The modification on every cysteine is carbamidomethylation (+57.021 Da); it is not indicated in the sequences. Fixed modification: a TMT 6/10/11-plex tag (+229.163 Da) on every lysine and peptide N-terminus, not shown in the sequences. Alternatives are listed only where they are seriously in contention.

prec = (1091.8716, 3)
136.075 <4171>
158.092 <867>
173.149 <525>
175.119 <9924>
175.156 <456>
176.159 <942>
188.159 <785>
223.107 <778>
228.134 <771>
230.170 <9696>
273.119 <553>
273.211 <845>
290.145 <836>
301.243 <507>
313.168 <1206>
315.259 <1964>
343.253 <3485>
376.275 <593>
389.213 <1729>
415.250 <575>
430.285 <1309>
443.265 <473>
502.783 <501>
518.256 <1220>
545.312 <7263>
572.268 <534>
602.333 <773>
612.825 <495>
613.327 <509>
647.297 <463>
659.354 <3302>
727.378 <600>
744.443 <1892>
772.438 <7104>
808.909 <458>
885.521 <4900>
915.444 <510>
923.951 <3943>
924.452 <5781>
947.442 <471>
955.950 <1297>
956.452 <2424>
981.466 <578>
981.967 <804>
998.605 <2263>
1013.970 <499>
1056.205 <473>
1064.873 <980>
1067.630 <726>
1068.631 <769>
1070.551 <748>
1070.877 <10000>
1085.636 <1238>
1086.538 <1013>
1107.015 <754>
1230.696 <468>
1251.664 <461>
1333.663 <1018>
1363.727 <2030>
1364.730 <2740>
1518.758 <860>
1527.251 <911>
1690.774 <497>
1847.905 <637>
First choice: LSDGGLLLSYDGSSYTTYM[Oxidation]KEEVDR 99%
Modifications: oxidation on M19; Molecular formula: C137[13C]8H227N31[15N]2O50S; Monoisotopic mass: 3272.6164 Da; Mass error: -7.2 ppm; Intensity explained: 74%; Bonds covered: 16 of 24; From protein: Acetyl-CoA carboxylase 1 (Acaca, Q5SWU9); Position in protein: 708-732; Order not fixed by the main ion series: Y10-D11, G12-M19
What each peak is:
ion	m/z
Imm-Y	136.075
y1-NH3	158.092
y1	175.119
int. GGL	228.134
cleaved tag	230.170
y2-NH3	273.119
y2	290.145
a1	315.259
b1	343.253
y3	389.213
b2	430.285
y6^2+	502.783
y4	518.256
b3	545.312
b4	602.333
y5	647.297
b5	659.354
a6	744.443
b6	772.438
b7	885.521
y14-CH4SO^2+	923.951
y14-CH4SO^2+ iso1	924.452
y14-NH3^2+	947.442
y14^2+	955.950
y14^2+ iso1	956.452
b8	998.605
b9-H2O	1067.630
b9-H2O iso1	1068.631
precursor-CH4SO^3+	1070.551
b9	1085.636
b10-H2O	1230.696
b11	1363.727
b11 iso1	1364.730

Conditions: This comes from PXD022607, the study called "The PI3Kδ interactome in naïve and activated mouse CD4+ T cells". The sample derives from Mus musculus. Recorded for this sample: material: CD4+ T cell blasts; extract: streptavidin affinity purification; mixed: p110δ-AviTag vs control pull-down, unstimulated vs TCR-stimulated. Cleaved with trypsin. For these measurements the instrument was Q Exactive Plus and fragmentation was done by HCD.